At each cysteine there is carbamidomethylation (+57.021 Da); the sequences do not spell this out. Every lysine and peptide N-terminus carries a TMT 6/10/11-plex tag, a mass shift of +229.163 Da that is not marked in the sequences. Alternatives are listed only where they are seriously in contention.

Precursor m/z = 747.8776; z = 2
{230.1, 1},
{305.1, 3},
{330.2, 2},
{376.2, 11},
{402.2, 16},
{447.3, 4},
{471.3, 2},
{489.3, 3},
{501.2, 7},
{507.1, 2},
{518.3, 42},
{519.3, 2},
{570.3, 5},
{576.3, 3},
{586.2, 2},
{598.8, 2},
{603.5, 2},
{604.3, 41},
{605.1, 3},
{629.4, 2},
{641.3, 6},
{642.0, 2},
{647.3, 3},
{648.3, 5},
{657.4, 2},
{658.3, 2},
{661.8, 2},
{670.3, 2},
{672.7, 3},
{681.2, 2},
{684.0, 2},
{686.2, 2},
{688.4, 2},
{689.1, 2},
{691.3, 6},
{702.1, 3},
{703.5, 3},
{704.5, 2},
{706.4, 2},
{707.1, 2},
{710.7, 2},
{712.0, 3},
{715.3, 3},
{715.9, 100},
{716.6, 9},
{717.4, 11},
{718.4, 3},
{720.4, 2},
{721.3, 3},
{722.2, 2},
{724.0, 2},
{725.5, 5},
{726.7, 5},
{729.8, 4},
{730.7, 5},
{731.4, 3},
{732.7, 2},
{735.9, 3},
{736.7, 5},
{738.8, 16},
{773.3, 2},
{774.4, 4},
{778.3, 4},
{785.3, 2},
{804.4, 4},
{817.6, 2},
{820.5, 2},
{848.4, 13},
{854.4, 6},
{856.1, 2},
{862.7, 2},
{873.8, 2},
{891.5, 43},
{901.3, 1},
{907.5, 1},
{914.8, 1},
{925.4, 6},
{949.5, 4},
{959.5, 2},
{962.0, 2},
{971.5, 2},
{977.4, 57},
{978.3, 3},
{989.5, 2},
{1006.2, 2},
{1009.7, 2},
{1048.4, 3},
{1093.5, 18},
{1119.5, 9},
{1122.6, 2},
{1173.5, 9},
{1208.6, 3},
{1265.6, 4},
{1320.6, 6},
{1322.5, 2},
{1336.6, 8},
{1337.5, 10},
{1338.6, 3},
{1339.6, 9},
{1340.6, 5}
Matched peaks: 305.1 is y(2)-NH3, 402.2 is b(2), 489.3 is b(3), 501.2 is y(4)-NH3, 518.3 is y(4), 519.3 is y(4) 13C, 576.3 is a(4), 604.3 is b(4), 605.1 is b(4) 13C, 629.4 is y(5)-H2O, 647.3 is y(5), 717.4 is b(5), 718.4 is b(5) 13C, 738.8 is prec-H2O++, 848.4 is b(6), 891.5 is y(7), 949.5 is a(7), 977.4 is b(7), 978.3 is b(7) 13C, 1093.5 is y(9), 1173.5 is b(9), 1208.6 is y(10), 1320.6 is b(10)
Peptide matches:
  GDSDLMEPVFR [confident, 99%]
PTMs: only the fixed ones | Precursor error: +1.3 ppm | Intensity explained: 48% | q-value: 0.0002 | Protein match: Tonsoku-like protein (TONSL, Q96HA7) | Position in protein: 1231-1241 | Protein's organism: Homo sapiens | Neutral mass: 1493.741 Da

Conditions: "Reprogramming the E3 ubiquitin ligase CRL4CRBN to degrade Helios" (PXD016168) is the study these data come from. This sample is of Homo sapiens origin. The peptides come from proteins digested with trypsin. How were the spectra acquired? On Orbitrap Fusion Lumos, using CID. Fragment m/z values are accurate only to about 0.5.